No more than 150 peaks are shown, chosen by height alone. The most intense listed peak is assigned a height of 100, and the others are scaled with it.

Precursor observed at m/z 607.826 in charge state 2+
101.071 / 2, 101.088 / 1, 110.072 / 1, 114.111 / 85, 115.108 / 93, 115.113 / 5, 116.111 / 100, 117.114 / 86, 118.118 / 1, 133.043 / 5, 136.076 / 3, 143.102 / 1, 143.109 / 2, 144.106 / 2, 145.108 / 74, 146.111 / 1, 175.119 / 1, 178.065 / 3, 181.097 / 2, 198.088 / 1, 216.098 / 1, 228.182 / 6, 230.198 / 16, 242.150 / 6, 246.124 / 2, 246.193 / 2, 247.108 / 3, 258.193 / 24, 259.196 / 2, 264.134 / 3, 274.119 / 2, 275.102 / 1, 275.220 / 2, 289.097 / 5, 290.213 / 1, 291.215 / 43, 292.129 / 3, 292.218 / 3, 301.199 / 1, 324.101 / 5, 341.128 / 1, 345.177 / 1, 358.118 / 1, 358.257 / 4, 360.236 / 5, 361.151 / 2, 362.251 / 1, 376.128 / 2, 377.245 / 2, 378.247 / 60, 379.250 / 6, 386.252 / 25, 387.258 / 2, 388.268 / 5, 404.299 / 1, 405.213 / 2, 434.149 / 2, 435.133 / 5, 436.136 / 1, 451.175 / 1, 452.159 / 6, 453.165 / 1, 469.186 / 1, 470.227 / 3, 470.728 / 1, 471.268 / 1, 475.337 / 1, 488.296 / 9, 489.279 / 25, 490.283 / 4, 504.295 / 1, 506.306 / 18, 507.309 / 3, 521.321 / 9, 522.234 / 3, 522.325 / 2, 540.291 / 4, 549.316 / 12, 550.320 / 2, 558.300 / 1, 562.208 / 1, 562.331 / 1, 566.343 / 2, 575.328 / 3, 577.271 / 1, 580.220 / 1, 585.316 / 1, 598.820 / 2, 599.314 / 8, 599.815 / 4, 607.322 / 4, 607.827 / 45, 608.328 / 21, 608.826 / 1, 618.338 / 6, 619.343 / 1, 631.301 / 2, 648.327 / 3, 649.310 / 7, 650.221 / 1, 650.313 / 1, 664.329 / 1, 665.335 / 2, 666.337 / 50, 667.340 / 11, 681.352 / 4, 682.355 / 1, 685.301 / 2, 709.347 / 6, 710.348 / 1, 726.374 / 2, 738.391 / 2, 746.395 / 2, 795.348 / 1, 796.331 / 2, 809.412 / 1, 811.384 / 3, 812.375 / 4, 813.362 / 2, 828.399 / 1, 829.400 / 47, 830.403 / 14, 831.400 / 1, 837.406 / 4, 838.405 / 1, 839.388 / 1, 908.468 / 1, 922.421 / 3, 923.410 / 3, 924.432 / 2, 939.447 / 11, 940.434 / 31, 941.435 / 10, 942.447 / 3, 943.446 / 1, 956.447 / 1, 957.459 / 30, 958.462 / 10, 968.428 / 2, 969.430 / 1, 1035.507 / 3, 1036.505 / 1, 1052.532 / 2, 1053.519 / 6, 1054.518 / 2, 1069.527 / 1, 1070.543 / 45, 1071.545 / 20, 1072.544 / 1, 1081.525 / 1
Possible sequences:
1. [iTRAQ4plex]-IQYC[Carbamidomethyl]QSK[iTRAQ4plex]: 99%
Mods: an iTRAQ 4-plex tag on the N-terminus, carbamidomethylation on C4 and an iTRAQ 4-plex tag on K7 | Calculated mass: 1213.6369 Da | Bonds covered: 6 of 6 | From protein: Aldo-keto reductase family 1 member B7 (Akr1b7, P21300)
Fragment ions:
imm Q 101.071
reporter 114.111
reporter 115.108
reporter 115.113
reporter 116.111
reporter 117.114
reporter 13C 118.118
imm C(cam) 133.043
imm Y 136.076
cleaved tag 145.108
cleaved tag 13C 146.111
internal QS-H2O 198.088
internal QS 216.098
a1 230.198
b1 258.193
b1 13C 259.196
internal QY-CO 264.134
internal C[Carbamidomethyl]Q 289.097
y1 291.215
internal QY 292.129
y1 13C 292.218
internal YC[Carbamidomethyl] 324.101
internal C[Carbamidomethyl]QS-H2O 358.118
a2 358.257
y2-H2O 360.236
internal C[Carbamidomethyl]QS 376.128
y2 378.247
y2 13C 379.250
b2 386.252
b2 13C 387.258
internal QYC[Carbamidomethyl] 452.159
internal QYC[Carbamidomethyl] 13C 453.165
y6-H2O(2+) 470.227
y6-H2O(2+) 13C 470.728
y3-H2O 488.296
y3-NH3 489.279
y3-NH3 13C 490.283
y3 506.306
y3 13C 507.309
a3 521.321
a3 13C 522.325
b3 549.316
b3 13C 550.320
internal QYC[Carbamidomethyl]Q 580.220
prec-H2O(2+) 598.820
prec-NH3(2+) 599.314
prec-NH3(2+) 13C 599.815
prec(2+) 607.827
prec(2+) 13C 608.328
prec(2+) 13C2 608.826
y4-H2O 648.327
y4-NH3 649.310
y4-NH3 13C 650.313
y4 666.337
y4 13C 667.340
a4 681.352
a4 13C 682.355
b4 709.347
b4 13C 710.348
a5 809.412
y5-H2O 811.384
y5-NH3 812.375
y5 829.400
y5 13C 830.403
y5 13C2 831.400
b5 837.406
b5 13C 838.405
b6 924.432
y6-H2O 939.447
y6-NH3 940.434
y6-NH3 13C 941.435
y6 957.459
y6 13C 958.462

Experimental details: The sample material stems from Mus musculus. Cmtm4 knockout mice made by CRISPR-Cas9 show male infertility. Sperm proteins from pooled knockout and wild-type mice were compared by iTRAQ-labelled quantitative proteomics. Conditions of this sample: material: sperm; itraq mix: Cmtm4 knockout and wild type. Proteolysis was carried out with trypsin. Instrument of acquisition: Q Exactive.